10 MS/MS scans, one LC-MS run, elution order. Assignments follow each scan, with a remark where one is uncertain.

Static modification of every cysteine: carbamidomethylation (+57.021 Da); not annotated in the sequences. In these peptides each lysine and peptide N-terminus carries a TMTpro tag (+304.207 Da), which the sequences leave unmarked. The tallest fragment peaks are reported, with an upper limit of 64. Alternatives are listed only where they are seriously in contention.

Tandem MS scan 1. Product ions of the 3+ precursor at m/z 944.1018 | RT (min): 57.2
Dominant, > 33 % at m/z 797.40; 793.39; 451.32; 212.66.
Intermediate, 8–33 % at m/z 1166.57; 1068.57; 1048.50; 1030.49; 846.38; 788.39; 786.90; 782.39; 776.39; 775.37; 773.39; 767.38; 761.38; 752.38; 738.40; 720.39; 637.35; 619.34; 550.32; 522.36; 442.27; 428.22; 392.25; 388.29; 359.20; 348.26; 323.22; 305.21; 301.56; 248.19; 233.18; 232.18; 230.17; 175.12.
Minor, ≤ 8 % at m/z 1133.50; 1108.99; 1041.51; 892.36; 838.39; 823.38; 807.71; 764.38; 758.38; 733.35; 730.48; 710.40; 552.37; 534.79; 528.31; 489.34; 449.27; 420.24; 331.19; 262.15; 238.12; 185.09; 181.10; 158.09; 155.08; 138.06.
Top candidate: HFQDSEFS[+79.9663]SSQGEDENVAK via the M+1 peak, 25%; or HFQDSEFSS[+79.9663]SQGEDENVAK via the M+1 peak, 20%; or HFQDSEFSSS[+79.9663]QGEDENVAK via the M+1 peak, 20%; or HFQDSEFS[+79.9663]SSQGEDEN[+0.9840]VAK, 5%
Peaks accounted for for the leading candidate: y1 = 451.32; y2 = 522.36; b1 = 442.27; b3^2 = 359.20; b6 = 1048.50; b6-H2O = 1030.49; tag ion = 305.21

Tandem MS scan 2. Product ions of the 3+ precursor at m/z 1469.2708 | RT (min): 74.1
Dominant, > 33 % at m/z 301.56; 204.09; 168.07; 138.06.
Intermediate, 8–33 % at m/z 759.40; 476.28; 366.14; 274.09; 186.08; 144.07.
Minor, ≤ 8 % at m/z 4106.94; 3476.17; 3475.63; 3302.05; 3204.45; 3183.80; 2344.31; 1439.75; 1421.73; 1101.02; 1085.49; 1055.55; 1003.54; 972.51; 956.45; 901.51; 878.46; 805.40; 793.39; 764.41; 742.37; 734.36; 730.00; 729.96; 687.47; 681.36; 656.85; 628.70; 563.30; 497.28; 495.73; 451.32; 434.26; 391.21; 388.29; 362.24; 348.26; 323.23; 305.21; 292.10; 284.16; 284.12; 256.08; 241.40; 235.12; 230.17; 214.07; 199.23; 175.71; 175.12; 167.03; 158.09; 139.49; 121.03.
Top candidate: EETEYEYSGSEEEDDSHGEEGEPSS[+79.9663]IM[+15.9949]NVPGESTLR via the M+1 peak, 30%; or EETEYEYSGSEEEDDSHGEEGEPS[+79.9663]SIM[+15.9949]NVPGESTLR via the M+1 peak, 25%; or EETEYEY[+79.9663]SGSEEEDDSHGEEGEPSSIM[+15.9949]NVPGESTLR via the M+1 peak, 10%; or EETEYEYS[+79.9663]GSEEEDDSHGEEGEPSSIM[+15.9949]NVPGESTLR via the M+1 peak, 10%
Same sequence; the site is what is uncertain.
Peaks accounted for for the leading candidate: y1 = 175.12; y4 = 476.28; y7 = 759.40; y9 = 972.51; b1 = 434.26; b2 = 563.30; b4 = 793.39; b5 = 956.45; b6 = 1085.49; y1-NH3 = 158.09; y7-NH3 = 742.37; y10-CH4SO = 1055.55; tag ion = 305.21

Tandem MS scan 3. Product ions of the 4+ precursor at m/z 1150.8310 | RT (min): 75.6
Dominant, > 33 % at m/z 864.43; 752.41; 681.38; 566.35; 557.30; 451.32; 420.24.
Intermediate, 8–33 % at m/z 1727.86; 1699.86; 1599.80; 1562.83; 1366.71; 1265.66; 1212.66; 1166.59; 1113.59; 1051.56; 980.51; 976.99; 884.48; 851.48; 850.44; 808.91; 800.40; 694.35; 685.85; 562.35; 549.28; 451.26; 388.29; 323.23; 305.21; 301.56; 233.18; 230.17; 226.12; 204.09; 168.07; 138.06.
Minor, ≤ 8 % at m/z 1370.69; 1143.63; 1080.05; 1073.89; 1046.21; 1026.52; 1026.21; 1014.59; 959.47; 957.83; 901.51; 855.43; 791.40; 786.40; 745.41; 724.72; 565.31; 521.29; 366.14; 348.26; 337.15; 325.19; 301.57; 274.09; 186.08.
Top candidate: DEPVRPDQETQQPQVQEKES[+79.9663]PVTVDAEVADDK via the M+1 peak, 98%
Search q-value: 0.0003
Peaks accounted for: y1 = 451.32; y2 = 566.35; y3 = 681.38; y4 = 752.41; y5 = 851.48; y7 = 1051.56; y8 = 1166.59; y9 = 1265.66; y10 = 1366.71; y12 = 1562.83; b1 = 420.24; b2 = 549.28; b4 = 745.41; b5 = 901.51; b5^2 = 451.26; b7 = 1113.59; b7^2 = 557.30; b9 = 1370.69; b9^2 = 685.85; b11 = 1599.80; b11^2 = 800.40; b12 = 1727.86; b12^2 = 864.43; b14^2 = 976.99; b15^2 = 1026.52; b5-NH3 = 884.48; b11-H2O^2 = 791.40; b12-H2O^2 = 855.43; a2 = 521.29; a12 = 1699.86; int(QP) = 226.12; int(PQV) = 325.19; int(EK) = 562.35; int(PVRPD) = 565.31; int(PQVQEK) = 1014.59; tag ion = 305.21

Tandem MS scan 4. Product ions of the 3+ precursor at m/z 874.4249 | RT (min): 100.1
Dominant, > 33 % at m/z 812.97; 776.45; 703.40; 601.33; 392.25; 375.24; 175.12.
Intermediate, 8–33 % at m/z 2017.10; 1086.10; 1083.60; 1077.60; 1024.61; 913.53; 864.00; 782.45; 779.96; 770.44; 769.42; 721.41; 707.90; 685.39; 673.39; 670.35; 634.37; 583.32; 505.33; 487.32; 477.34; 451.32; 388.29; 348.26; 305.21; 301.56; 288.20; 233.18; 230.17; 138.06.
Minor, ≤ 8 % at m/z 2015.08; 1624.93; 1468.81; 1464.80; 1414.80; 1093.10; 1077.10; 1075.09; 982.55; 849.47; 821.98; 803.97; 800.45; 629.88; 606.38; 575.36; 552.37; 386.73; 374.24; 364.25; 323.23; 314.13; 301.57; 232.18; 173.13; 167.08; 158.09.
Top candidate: SLES[+79.9663]PLS[+79.9663]SGKVS[+79.9663]PESIR, 80%; or SLESPLS[+79.9663]S[+79.9663]GKVS[+79.9663]PESIR, 10%; or SLES[+79.9663]PLSS[+79.9663]GKVS[+79.9663]PESIR, 5%
Same sequence; the site is what is uncertain.
Source protein: Protein turtle homolog B (Igsf9b, E9PZ19)
Peaks accounted for for the leading candidate: y1 = 175.12; y2 = 288.20; y3 = 375.24; y5 = 601.33; b1 = 392.25; b2 = 505.33; b3 = 634.37; y1-NH3 = 158.09; y5-H2O = 583.32; y6-H3PO4 = 670.35; y7-H3PO4 = 769.42; y9-H3PO4^2 = 629.88; y10-H3PO4^2 = 673.39; b2-H2O = 487.32; b4-H3PO4 = 703.40; b5-H3PO4 = 800.45; b6-H3PO4 = 913.53; a1 = 364.25; a2 = 477.34; a3 = 606.38; int(PES) = 314.13; tag ion = 305.21

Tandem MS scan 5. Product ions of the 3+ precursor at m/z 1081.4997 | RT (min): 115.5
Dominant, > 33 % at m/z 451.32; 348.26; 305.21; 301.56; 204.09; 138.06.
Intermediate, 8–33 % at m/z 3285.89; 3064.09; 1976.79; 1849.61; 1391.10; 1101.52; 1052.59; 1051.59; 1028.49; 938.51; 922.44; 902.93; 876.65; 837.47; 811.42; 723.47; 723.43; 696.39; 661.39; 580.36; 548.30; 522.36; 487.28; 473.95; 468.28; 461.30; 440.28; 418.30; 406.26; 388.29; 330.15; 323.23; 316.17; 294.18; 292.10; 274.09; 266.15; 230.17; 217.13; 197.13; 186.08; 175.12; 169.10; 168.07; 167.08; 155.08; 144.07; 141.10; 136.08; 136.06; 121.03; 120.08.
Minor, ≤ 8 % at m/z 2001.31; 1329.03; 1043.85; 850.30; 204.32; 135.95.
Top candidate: YVEDT[+79.9663]DGSS[+79.9663]PEDLM[+15.9949]AVLTGAEEK via the M+2 peak, 55%; or YVEDTDGS[+79.9663]S[+79.9663]PEDLM[+15.9949]AVLTGAEEK via the M+2 peak, 25%; or YVEDT[+79.9663]DGS[+79.9663]SPEDLM[+15.9949]AVLTGAEEK via the M+2 peak, 10%
Same sequence; the site is what is uncertain.
Source protein: Reticulon-3 (Rtn3, Q9ES97)
Peaks accounted for for the leading candidate: y1 = 451.32; y2 = 580.36; y5 = 837.47; y6 = 938.51; y7 = 1051.59; b1 = 468.28; b3 = 696.39; b4 = 811.42; y21-NH3^2 = 1329.03; a1 = 440.28; Y immonium = 136.08; tag ion = 305.21; y7+i = 1052.59

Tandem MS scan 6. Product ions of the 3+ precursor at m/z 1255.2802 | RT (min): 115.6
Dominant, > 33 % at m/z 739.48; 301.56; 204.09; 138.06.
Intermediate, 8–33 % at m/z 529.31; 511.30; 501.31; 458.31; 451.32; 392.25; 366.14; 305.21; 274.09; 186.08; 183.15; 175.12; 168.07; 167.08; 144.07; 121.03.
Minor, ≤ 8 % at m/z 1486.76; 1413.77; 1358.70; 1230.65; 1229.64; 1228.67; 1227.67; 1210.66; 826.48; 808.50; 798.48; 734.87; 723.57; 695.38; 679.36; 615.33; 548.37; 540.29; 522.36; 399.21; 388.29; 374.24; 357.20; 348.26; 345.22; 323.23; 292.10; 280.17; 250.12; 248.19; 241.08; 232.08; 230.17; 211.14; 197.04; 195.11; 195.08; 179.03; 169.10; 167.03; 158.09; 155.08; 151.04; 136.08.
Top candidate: SHPSLSTTNQQM[+15.9949]S[+79.9663]PIIQSVGSTSSS[+79.9663]PALLGIR via the M+2 peak, 70%
Peaks accounted for: y1 = 175.12; y3 = 345.22; y4 = 458.31; y7 = 739.48; b1 = 392.25; b2 = 529.31; b4^2 = 357.20; b5 = 826.48; b9 = 1229.64; b9^2 = 615.33; b10^2 = 679.36; y1-NH3 = 158.09; y8-H3PO4 = 808.50; y13-H3PO4 = 1227.67; y15-H3PO4 = 1413.77; b2-H2O = 511.30; b4-H2O = 695.38; b11-NH3^2 = 734.87; a2 = 501.31; a5 = 798.48; tag ion = 305.21; y13-H3PO4+i = 1228.67; b9+i = 1230.65

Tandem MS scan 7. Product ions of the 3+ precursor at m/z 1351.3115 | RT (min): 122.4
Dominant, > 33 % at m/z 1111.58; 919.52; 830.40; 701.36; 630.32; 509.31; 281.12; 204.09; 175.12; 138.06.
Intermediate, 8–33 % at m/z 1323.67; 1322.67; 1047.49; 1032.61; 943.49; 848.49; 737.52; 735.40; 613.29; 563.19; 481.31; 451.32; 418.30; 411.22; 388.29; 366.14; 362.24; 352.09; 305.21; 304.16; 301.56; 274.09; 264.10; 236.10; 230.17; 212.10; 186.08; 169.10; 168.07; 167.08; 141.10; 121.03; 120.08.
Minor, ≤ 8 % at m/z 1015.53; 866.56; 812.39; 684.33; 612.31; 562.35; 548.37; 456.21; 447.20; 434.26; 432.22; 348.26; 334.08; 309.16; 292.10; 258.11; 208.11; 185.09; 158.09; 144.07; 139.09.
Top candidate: GFPELALGTQDAGSEGAADDVAPSS[+79.9663]PNPALEAPTQER via the M+2 peak, 45%; or GFPELALGT[+79.9663]QDAGSEGAADDVAPSSPNPALEAPTQER via the M+2 peak, 25%; or GFPELALGTQDAGSEGAADDVAPS[+79.9663]SPNPALEAPTQER via the M+2 peak, 10%; or GFPELALGTQDAGS[+79.9663]EGAADDVAPSSPNPALEAPTQER via the M+2 peak, 10%
Same sequence; the site is what is uncertain.
Peaks accounted for for the leading candidate: y1 = 175.12; y2 = 304.16; y3 = 432.22; y5 = 630.32; y6 = 701.36; y7 = 830.40; y8 = 943.49; y10 = 1111.58; y12 = 1322.67; b1 = 362.24; b2 = 509.31; b4 = 735.40; b5 = 848.49; b6 = 919.52; b7 = 1032.61; y1-NH3 = 158.09; y5-H2O = 612.31; y5-NH3 = 613.29; y6-NH3 = 684.33; y7-H2O = 812.39; a2 = 481.31; int(AP-CO) = 141.10; int(PS-H2O) = 167.08; int(AP) = 169.10; int(PS) = 185.09; int(PN) = 212.10; int(QE) = 258.11; int(PNP) = 309.16; int(PSS[+79.9663]-H2O) = 334.08; int(PSS[+79.9663]) = 352.09; int(PELA) = 411.22; int(PTQE) = 456.21; int(PSS[+79.9663]PN) = 563.19; F immonium = 120.08; tag ion = 305.21; y12+i = 1323.67

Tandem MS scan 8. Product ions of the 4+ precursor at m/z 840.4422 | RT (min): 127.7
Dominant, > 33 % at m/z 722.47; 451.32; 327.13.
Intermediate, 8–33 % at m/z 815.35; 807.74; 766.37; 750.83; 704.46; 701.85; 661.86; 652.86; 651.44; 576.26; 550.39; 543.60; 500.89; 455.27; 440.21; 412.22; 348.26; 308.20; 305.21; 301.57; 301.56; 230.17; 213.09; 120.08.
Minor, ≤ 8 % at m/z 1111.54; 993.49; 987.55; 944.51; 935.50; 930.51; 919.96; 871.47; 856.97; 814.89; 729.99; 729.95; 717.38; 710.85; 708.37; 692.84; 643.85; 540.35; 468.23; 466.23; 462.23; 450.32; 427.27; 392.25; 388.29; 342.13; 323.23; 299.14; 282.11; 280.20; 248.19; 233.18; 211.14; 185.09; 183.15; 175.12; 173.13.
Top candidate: RSSRS[+79.9663]FS[+79.9663]LDEPPLFIPDNIATVK via the M+1 peak, 20%; or RSS[+79.9663]RSFS[+79.9663]LDEPPLFIPDNIATVK via the M+1 peak, 20%; or RS[+79.9663]SRSFS[+79.9663]LDEPPLFIPDNIATVK via the M+1 peak, 15%; or RSS[+79.9663]RS[+79.9663]FSLDEPPLFIPDNIATVK via the M+1 peak, 10%
Same sequence; the site is what is uncertain.
Peaks accounted for for the leading candidate: y1 = 451.32; y2 = 550.39; y3 = 651.44; y4 = 722.47; b9^2 = 750.83; b9^3 = 500.89; b10^2 = 815.35; b11^3 = 576.26; y4-H2O = 704.46; b9-H3PO4^2 = 701.85; b10-H3PO4^2 = 766.37; b11-H3PO4^2 = 814.89; b13-H3PO4^2 = 919.96; b14-H3PO4^2 = 993.49; int(PL-CO) = 183.15; int(PD-CO) = 185.09; int(PL) = 211.14; int(PD) = 213.09; int(PPL) = 308.20; int(PDN) = 327.13; int(DEP) = 342.13; int(IPDN) = 440.21; int(PPLF) = 455.27; F immonium = 120.08; tag ion = 305.21

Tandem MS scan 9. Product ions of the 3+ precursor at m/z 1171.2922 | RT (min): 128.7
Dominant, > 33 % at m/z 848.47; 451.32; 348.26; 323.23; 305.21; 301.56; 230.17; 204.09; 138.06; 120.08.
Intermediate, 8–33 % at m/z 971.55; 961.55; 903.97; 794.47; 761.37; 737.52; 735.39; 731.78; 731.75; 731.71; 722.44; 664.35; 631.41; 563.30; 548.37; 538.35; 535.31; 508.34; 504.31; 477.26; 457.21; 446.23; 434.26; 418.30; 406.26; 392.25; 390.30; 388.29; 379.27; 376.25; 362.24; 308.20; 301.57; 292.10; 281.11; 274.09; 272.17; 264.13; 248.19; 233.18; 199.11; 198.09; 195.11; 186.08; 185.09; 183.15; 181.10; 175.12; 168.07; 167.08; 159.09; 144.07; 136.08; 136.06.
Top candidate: ETEALLQS[+79.9663]IGISPEPPLVPTPM[+15.9949]SPSSK via the M+2 peak, 35%; or ETEALLQSIGISPEPPLVPTPM[+15.9949]S[+79.9663]PSSK via the M+2 peak, 20%; or ETEALLQSIGIS[+79.9663]PEPPLVPTPM[+15.9949]SPSSK via the M+2 peak, 15%; or ETEALLQSIGISPEPPLVPT[+79.9663]PM[+15.9949]SPSSK via the M+2 peak, 10%
Same sequence; the site is what is uncertain.
Source protein: Cytoplasmic dynein 1 intermediate chain 1 (Dync1i1, O88485)
Peaks accounted for for the leading candidate: y1 = 451.32; y2 = 538.35; y4 = 722.44; b1 = 434.26; b2 = 535.31; b3 = 664.35; b4 = 735.39; b5 = 848.47; b6 = 961.55; a1 = 406.26; tag ion = 305.21

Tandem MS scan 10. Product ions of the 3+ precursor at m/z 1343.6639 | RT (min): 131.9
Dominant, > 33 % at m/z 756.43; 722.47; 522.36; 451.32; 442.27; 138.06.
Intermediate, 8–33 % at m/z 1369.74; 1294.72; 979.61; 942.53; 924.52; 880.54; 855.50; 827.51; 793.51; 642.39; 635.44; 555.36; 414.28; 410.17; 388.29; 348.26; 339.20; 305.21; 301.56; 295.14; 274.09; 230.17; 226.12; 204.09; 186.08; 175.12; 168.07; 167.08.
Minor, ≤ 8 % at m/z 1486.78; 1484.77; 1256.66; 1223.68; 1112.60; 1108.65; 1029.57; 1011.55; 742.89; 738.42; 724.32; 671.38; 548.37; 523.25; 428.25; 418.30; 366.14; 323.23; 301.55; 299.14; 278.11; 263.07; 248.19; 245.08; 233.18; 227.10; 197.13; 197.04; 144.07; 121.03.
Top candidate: HLSNVSSTGS[+79.9663]IDM[+15.9949]VDS[+79.9663]PQLATLADEVSASLAK via the M+1 peak, 50%; or HLSNVSST[+79.9663]GSIDM[+15.9949]VDS[+79.9663]PQLATLADEVSASLAK via the M+1 peak, 30%; or HLSNVSSTGS[+79.9663]IDM[+15.9949]VDSPQLAT[+79.9663]LADEVSASLAK via the M+1 peak, 5%
Same sequence; the site is what is uncertain.
Source protein: Microtubule-associated protein tau (Mapt, P10637)
Peaks accounted for for the leading candidate: y1 = 451.32; y2 = 522.36; y3 = 635.44; y4 = 722.47; y5 = 793.51; y6 = 880.54; y7 = 979.61; y8 = 1108.65; y9 = 1223.68; y10 = 1294.72; b1 = 442.27; b2 = 555.36; b3 = 642.39; b4 = 756.43; b5 = 855.50; b5^2 = 428.25; b6 = 942.53; b7 = 1029.57; b4-H2O = 738.42; b6-H2O = 924.52; b7-H2O = 1011.55; b8-H2O = 1112.60; b10-H3PO4 = 1256.66; b11-H3PO4 = 1369.74; b12-H3PO4 = 1484.77; b12-H3PO4^2 = 742.89; a1 = 414.28; a5 = 827.51; int(PQ) = 226.12; int(DE) = 245.08; int(DM[+15.9949]) = 263.07; int(PQL) = 339.20; tag ion = 305.21

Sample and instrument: Sample origin: Mus musculus. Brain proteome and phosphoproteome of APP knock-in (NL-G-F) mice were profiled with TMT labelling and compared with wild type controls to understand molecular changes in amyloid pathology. Brains lysed, digested, labeled with 16 TMT tags and pooled; basic pH RP fractionation, 95% phosphopeptide enrichment and 5% whole proteome; nano-LC 2.5 h (proteome) or 4 h (phospho) gradient on Q Exactive HF. Sample details: material: brain. The proteins underwent trypsin digestion. Which instrument and fragmentation? Q Exactive HF and HCD.